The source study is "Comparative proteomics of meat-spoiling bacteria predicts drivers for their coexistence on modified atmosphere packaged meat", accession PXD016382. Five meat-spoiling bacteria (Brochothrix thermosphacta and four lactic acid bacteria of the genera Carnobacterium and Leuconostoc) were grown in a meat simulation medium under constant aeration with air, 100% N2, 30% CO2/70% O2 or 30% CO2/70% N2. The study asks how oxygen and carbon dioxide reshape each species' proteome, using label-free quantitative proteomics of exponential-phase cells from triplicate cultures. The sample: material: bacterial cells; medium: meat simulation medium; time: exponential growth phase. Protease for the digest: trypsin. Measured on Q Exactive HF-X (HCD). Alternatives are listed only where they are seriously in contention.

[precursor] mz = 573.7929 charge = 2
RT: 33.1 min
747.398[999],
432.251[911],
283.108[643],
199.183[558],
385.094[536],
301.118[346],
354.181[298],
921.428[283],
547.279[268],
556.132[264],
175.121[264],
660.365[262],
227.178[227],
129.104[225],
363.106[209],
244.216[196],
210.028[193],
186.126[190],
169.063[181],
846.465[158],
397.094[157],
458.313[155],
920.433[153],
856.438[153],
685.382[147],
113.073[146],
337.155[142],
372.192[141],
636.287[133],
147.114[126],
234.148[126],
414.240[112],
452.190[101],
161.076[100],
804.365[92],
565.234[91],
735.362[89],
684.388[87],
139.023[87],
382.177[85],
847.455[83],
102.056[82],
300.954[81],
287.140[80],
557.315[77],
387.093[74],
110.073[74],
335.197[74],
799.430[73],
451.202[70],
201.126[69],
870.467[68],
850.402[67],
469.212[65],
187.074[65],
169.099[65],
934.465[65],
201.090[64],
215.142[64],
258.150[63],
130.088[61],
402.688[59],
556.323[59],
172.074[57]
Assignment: EGNVSLDPTSK
Assignment confidence: 99%
Formula: C47H79N13O20
Calculated monoisotopic mass: 1145.5564 Da
Precursor error: +12.9 ppm
Backbone bonds with an ion: 9 of 10
Taxon: Leuconostoc gelidum
Observed mass: 1145.571 Da
Annotated peaks:
- 147.114: y1
- 234.148: y2
- 335.197: y3
- 432.251: y4
- 547.279: y5
- 660.365: y6
- 747.398: y7
- 846.465: y8
- 187.074: b2
- 301.118: b3
- 129.104: y1-H2O
- 130.088: y1-NH3
- 414.240: y4-H2O
- 169.063: b2-H2O
- 283.108: b3-H2O
- 382.177: b4-H2O
- 469.212: b5-H2O
- 102.056: a1
- 172.074: internal GN
- 201.126: internal SL